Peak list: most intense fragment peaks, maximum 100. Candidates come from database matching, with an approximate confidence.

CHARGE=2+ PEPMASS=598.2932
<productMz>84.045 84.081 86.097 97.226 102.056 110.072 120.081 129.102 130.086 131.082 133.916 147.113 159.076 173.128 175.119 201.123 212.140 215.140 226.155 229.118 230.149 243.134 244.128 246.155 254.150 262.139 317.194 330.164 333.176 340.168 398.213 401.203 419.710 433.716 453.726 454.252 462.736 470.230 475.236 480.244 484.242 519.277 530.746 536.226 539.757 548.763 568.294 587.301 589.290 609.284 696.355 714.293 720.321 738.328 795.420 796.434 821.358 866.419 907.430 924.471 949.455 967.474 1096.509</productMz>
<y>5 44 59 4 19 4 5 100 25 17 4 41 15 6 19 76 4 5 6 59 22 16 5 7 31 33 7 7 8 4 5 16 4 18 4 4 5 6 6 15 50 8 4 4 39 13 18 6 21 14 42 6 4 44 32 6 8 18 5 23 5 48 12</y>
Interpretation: VETKEEFADK - very high
Chemical formula: C52H82N12O20
Precursor mass error: -4.2 ppm
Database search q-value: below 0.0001
Species: Myxococcus xanthus
Observed mass: 1194.572 Da
Stretches of unproven order: none
Assigned peaks:
mz,ion
84.045,imm. E-18
84.081,imm. K-17
102.056,imm. E
120.081,imm. F
129.102,y1-18
130.086,y1-17
147.113,y1
201.123,a2
212.140,int(TK-18)
229.118,b2
230.149,int(TK)
244.128,y2-18
262.139,y2
330.164,b3
333.176,y3
433.716,y7(2+)
475.236,y8-18(2+)
480.244,y4
484.242,y8(2+)
539.757,y9-18(2+)
548.763,y9(2+)
587.301,b5
589.290,prec-18(2+)
609.284,y5
720.321,y6-18
738.328,y6
866.419,y7
949.455,y8-18
967.474,y8
1096.509,y9

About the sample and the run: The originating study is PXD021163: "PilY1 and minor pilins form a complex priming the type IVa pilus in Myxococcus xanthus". The sample material stems from Myxococcus xanthus DK 1622. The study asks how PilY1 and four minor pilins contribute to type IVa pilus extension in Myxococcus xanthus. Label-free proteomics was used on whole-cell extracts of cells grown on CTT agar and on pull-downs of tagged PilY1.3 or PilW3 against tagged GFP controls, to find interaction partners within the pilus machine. Experimental condition: strain: DK1622 derivative. Protease used: trypsin. The mass spectrometer was Q Exactive.